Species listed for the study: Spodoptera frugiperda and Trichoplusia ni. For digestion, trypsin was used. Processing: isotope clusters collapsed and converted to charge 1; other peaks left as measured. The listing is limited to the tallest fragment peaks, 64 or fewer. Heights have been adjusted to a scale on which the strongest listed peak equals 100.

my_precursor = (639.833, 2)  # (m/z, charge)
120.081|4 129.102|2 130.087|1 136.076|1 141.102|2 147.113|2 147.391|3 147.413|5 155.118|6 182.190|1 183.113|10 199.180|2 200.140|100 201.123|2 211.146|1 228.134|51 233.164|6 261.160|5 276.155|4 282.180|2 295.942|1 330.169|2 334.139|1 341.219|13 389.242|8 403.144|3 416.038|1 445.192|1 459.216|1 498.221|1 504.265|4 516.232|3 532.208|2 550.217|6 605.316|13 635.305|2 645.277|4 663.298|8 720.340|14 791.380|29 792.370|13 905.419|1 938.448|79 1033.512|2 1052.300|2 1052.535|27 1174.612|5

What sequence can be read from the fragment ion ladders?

The precursor ion at m/z 639.833 carries charge 2+, so its neutral mass is 1277.651 Da.

Starting from water plus a proton (19.018), the y series reads from the C-terminus:
y1 147.113: +128.095 = K
y2 276.155: +129.042 = E
y3 389.242: +113.087 = L/I
y4 504.265: +115.023 = D
y5 605.316: +101.051 = T
y6 720.340: +115.024 = D
y7 791.380: +71.040 = A
y8 938.448: +147.068 = F
Intact peptide (MH+) less the final y ion: 340.21 = a gap (residues unknown)

Reading from the N-terminal end, the b series starts at a proton (1.007):
b2 228.134: +227.127 = maybe A + R, or L/I + N, or Q + V; order not shown
b3 341.219: +113.085 = L/I

Together the steps give {227.127}LFADTDLEK, with each open stretch written as its mass. Read L as L or I.

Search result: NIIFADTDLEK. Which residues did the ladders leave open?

227.127 Da is NI, whose residues add up to 227.127.
Whole peptide: calculated 1277.650 Da, measured 1277.651.

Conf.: 0.99
What each peak is: imm(F) (120.08); y1-H2O (129.10); y1-NH3 (130.09); y1 (147.11); a2 (200.14); b2 (228.13); internal IF-CO (233.16); internal IF (261.16); y2 (276.16); internal TDL (330.17); internal FAD (334.14); b3 (341.22); y3 (389.24); internal ADTD (403.14); internal DTDL (445.19); y4 (504.27); y5 (605.32); y6 (720.34); y7 (791.38); y8 (938.45); y9-H2O (1033.51)